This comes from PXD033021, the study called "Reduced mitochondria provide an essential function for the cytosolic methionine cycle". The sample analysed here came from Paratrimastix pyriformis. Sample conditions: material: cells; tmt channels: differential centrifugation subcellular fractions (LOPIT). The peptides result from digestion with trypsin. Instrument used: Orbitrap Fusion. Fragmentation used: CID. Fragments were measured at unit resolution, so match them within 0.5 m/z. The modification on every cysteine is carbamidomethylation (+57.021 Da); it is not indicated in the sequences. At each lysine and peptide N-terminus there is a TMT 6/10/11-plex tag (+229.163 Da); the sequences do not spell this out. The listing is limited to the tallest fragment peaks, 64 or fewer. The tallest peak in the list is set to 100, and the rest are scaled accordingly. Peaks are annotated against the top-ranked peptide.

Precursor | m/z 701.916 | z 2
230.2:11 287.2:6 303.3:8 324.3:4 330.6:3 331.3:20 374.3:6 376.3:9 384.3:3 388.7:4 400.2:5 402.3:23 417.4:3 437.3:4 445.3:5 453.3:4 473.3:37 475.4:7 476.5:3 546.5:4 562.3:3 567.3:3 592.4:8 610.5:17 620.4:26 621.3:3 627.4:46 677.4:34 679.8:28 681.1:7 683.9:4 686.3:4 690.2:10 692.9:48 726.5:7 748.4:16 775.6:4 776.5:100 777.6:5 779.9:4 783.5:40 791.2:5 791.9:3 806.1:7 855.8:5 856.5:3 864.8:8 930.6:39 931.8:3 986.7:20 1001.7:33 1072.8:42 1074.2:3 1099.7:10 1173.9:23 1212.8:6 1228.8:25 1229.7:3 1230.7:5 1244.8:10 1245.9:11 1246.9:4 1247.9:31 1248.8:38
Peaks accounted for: 417.4 (y3); 627.4 (y5); 726.5 (y6); 783.5 (y7); 930.6 (y8); 1001.7 (y9); 1072.8 (y10); 331.3 (b1); 402.3 (b2); 473.3 (b3); 620.4 (b4); 677.4 (b5); 776.5 (b6); 986.7 (b8); 1099.7 (b9); 1228.8 (b10); 287.2 (y2-NH3); 400.2 (y3-NH3); 610.5 (y5-NH3); 384.3 (b2-H2O); 303.3 (a1); 374.3 (a2); 445.3 (a3); 592.4 (a4); 748.4 (a6); 692.9 (parent-H2O^2+); 621.3 (b4 iso1); 777.6 (b6 iso1); 1229.7 (b10 iso1)
Putative peptide: TAAFGVPIIER - 99%
Mods: only the fixed ones
Chemical formula: C62[13C]4H108N15[15N]O17
Bonds covered: 9 of 10
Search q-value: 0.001
Stretches of unproven order: P7-I8